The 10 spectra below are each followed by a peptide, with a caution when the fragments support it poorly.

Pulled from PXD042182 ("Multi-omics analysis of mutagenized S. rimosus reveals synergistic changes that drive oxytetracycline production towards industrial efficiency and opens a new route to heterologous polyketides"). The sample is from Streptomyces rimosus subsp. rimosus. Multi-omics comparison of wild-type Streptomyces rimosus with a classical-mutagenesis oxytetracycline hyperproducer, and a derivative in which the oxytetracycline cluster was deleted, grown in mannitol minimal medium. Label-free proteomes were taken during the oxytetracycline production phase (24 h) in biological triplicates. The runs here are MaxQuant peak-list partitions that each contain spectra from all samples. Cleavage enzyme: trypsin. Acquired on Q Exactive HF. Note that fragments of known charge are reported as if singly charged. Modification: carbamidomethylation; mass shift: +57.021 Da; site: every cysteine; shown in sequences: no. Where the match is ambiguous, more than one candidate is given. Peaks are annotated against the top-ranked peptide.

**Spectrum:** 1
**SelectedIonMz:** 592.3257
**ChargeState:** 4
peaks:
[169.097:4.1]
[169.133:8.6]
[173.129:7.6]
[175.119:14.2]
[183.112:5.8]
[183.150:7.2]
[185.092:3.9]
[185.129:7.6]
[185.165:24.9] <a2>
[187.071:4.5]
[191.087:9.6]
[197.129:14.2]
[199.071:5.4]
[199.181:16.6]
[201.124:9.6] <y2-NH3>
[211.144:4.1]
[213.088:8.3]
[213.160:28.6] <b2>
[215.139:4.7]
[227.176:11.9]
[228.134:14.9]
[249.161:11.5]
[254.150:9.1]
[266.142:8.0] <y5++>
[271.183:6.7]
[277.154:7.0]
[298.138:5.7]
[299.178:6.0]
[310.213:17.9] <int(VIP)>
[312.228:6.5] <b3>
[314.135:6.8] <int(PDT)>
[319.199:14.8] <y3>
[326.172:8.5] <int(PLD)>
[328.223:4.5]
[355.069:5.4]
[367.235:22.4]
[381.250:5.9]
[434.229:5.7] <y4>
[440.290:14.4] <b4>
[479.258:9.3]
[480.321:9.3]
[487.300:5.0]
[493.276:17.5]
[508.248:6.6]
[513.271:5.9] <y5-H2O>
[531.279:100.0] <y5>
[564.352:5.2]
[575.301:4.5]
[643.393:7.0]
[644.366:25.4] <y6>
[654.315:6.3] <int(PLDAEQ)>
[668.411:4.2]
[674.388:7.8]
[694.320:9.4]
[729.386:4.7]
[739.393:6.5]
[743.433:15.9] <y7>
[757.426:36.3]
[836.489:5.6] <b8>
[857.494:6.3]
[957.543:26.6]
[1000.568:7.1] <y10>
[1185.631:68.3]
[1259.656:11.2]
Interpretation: IVVQPLDAEQTTASGLVIPDTAK (good, 90%)

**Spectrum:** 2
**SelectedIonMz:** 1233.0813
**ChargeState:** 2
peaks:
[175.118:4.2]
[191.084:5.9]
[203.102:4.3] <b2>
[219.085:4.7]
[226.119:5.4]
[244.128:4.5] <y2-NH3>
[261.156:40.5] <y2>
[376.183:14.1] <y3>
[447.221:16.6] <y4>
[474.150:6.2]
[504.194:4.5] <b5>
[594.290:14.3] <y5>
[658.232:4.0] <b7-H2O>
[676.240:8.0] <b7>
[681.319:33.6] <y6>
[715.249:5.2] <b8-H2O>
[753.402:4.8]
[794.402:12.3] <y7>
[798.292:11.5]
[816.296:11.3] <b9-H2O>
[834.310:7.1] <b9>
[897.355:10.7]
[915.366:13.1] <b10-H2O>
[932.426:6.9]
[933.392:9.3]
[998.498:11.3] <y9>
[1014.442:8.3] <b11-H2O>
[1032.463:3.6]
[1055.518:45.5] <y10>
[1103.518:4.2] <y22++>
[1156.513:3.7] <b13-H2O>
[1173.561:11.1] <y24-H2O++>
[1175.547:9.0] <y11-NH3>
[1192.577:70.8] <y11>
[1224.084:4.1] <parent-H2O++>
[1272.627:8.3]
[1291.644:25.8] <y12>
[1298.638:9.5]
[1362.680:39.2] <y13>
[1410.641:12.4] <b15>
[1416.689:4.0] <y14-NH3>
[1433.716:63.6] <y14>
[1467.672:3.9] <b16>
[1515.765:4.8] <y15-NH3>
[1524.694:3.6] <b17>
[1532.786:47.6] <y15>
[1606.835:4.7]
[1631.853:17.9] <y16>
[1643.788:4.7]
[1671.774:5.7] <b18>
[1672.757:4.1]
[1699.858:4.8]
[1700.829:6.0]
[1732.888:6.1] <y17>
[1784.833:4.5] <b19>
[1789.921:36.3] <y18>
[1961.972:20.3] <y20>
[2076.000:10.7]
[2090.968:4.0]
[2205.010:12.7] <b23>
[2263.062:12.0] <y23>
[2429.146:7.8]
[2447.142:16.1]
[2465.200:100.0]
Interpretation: TTGEDGDGTVVAAVHGGFISFADNK (firm, 99%)

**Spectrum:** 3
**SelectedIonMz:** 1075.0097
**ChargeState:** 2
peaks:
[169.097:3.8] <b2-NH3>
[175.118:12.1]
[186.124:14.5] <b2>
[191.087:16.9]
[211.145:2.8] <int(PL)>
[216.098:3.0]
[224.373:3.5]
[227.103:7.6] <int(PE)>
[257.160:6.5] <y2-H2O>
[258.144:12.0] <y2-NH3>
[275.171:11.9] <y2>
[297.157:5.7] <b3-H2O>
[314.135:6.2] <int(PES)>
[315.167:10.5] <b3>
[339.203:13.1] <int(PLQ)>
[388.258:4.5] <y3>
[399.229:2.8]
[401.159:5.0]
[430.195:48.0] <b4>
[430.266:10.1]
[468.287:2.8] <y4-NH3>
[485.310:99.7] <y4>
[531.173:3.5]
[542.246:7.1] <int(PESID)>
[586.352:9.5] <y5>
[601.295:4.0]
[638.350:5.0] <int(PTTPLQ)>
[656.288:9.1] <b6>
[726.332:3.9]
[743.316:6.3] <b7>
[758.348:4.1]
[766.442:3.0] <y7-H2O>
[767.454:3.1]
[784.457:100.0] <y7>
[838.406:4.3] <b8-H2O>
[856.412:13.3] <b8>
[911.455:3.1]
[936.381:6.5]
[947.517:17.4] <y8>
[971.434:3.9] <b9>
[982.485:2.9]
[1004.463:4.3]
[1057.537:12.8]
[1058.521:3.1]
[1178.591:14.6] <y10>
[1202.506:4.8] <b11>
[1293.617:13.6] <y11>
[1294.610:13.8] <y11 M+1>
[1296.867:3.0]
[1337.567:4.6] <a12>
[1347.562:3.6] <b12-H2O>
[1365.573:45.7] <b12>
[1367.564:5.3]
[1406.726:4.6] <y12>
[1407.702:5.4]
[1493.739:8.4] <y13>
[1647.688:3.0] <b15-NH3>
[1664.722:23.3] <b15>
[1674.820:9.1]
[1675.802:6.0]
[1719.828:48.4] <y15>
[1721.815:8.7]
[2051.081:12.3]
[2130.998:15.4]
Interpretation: GKEDPESIDCAYPTTPLQK (firm, 99%)

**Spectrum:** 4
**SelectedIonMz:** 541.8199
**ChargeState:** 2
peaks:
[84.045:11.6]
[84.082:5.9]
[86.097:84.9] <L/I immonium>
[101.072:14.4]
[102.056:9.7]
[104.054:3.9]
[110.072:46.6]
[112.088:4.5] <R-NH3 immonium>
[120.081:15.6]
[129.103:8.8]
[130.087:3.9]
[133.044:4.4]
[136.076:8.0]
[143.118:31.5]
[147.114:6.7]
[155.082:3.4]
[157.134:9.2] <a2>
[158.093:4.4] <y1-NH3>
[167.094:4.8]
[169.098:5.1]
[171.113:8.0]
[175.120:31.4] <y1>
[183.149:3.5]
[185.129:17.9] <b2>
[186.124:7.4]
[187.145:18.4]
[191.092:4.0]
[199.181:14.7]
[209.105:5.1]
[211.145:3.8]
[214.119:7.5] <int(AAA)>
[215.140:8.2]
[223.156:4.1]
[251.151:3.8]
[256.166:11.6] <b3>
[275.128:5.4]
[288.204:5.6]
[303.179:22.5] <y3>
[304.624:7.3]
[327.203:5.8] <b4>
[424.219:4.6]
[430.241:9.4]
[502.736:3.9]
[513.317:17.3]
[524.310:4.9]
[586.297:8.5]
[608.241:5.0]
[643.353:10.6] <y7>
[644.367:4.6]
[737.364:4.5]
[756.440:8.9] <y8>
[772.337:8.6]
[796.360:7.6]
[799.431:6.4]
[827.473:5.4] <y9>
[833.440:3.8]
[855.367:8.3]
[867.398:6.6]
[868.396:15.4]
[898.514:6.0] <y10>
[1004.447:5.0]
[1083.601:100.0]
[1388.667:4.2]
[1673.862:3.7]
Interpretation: IAAALTPAAAGR (firm, 99%)

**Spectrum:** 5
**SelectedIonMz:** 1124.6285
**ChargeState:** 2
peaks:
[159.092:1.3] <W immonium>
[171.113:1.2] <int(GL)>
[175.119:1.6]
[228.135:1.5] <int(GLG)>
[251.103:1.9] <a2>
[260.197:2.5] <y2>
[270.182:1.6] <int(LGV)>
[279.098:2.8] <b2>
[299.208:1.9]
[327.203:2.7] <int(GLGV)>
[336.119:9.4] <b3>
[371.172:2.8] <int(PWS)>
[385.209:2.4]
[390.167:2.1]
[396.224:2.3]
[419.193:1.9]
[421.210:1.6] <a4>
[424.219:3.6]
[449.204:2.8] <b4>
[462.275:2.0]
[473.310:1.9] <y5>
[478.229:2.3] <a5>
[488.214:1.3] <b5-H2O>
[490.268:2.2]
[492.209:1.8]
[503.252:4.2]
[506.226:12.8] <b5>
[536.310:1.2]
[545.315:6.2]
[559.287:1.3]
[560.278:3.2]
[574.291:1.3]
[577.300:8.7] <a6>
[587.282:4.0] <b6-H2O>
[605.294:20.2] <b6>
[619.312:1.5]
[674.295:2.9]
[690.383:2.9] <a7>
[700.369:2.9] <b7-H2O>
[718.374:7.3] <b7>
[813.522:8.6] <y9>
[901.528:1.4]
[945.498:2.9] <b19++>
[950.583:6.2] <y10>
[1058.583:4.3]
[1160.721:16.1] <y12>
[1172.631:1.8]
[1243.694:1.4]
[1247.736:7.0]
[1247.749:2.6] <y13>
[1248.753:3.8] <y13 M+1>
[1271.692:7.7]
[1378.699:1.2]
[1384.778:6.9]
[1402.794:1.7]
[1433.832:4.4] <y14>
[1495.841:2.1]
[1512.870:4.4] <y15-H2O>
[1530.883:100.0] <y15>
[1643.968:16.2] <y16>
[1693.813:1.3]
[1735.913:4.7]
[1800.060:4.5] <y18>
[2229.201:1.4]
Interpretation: DYGLGVIPWSPLHGGLLGGVLK (firm, 99%)

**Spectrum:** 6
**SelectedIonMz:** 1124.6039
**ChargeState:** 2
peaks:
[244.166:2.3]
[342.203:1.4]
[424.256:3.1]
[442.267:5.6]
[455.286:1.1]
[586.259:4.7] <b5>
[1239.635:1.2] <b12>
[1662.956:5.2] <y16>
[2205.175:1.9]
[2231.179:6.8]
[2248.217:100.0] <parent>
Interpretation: RANEDGVELAALPITPQQVAR (tentative, 60%)

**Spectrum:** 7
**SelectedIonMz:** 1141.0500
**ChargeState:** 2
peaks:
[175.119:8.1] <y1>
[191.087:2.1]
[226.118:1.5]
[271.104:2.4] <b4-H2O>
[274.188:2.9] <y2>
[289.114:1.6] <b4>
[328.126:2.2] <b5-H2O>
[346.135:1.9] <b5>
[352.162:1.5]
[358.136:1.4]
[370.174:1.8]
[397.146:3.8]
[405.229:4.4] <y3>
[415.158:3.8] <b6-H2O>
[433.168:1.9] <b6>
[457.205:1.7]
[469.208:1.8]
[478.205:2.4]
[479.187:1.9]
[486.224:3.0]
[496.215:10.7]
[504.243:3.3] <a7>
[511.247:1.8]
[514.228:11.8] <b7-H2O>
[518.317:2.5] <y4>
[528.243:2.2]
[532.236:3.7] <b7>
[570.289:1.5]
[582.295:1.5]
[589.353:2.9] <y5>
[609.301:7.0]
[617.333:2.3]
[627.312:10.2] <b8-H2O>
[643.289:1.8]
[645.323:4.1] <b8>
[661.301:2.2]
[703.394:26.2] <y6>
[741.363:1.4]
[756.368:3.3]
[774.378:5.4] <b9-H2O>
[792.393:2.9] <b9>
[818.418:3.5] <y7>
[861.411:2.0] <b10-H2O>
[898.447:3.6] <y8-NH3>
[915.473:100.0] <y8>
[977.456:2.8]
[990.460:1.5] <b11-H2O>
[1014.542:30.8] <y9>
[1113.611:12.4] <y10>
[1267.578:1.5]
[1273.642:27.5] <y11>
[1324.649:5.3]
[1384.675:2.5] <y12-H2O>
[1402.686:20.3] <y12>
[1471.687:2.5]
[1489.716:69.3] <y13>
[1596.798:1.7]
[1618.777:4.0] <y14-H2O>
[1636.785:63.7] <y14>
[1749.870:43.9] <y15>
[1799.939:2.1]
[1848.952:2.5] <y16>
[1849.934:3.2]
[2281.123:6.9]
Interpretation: GSGSGSVLFSECVVPDNALMVR (firm, 99%)

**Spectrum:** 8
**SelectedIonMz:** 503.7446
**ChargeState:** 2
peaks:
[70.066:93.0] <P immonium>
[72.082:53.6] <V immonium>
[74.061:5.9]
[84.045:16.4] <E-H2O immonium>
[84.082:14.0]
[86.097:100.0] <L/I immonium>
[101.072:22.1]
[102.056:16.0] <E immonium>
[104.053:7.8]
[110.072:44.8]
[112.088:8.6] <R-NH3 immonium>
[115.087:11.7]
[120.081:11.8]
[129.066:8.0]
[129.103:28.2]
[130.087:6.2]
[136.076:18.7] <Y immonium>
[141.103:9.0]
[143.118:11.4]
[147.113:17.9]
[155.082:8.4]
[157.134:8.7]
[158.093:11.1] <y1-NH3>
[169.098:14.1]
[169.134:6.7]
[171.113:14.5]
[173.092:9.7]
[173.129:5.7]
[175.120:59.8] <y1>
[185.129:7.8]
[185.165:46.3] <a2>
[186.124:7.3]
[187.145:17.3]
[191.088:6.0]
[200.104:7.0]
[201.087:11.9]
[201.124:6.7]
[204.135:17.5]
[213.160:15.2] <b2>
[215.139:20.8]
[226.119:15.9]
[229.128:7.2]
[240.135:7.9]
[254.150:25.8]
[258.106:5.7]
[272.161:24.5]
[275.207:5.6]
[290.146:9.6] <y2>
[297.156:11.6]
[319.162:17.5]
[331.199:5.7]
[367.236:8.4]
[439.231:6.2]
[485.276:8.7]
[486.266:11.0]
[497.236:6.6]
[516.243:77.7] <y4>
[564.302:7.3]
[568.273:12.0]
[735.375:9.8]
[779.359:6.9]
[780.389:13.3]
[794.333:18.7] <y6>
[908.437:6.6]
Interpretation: VLYDPEDR (good, 95%)

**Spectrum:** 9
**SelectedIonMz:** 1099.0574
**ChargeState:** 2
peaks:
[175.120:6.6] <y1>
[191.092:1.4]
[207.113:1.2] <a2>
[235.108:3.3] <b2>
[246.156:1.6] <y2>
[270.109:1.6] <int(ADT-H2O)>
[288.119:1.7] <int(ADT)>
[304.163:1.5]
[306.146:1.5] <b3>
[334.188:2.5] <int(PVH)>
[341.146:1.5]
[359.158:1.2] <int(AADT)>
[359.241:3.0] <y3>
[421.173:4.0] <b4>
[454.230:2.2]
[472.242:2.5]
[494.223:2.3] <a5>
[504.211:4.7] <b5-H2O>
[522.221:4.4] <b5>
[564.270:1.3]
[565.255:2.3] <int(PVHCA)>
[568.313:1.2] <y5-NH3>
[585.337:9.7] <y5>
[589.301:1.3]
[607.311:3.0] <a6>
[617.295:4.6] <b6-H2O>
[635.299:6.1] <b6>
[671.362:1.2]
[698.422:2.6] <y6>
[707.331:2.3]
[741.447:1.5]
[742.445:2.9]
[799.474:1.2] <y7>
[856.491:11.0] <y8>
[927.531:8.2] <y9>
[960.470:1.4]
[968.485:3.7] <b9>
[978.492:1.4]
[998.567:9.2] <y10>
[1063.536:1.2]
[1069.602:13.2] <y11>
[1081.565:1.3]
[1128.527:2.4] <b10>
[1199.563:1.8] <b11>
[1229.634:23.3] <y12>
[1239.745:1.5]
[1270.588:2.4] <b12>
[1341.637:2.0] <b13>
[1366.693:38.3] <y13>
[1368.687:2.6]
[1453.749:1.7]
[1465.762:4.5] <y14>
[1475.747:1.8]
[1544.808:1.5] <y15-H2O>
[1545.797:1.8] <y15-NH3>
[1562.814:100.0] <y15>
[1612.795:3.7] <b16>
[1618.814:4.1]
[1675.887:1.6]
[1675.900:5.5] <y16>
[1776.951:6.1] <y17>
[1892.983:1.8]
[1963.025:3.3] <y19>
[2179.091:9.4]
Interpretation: YAADTLPVHCAAAGTLPELAR (firm, 99%)

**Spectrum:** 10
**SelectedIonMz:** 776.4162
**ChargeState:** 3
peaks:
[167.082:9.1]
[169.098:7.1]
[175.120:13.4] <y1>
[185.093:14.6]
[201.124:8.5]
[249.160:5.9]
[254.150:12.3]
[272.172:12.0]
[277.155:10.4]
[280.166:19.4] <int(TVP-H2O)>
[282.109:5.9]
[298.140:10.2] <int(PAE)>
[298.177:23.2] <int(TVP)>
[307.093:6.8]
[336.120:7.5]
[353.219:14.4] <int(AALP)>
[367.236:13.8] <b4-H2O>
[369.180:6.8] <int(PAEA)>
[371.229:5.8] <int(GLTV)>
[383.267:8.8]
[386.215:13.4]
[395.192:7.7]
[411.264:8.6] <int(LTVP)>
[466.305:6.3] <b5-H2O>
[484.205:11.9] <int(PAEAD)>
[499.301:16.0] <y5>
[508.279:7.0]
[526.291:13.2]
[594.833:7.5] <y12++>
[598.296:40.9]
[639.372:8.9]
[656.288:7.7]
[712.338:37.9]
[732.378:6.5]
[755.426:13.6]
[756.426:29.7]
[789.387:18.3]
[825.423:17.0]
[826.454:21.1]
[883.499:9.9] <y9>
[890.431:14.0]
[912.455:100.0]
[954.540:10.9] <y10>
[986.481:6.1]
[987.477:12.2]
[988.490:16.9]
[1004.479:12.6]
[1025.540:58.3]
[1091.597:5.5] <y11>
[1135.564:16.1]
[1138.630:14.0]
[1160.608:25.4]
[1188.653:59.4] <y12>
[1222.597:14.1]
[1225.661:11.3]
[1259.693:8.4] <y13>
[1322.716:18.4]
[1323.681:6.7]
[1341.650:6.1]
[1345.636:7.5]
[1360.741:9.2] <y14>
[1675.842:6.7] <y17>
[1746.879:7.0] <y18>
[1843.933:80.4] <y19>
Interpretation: LGLTVPAEADTAPHAEAALPGGLR (good, 90%)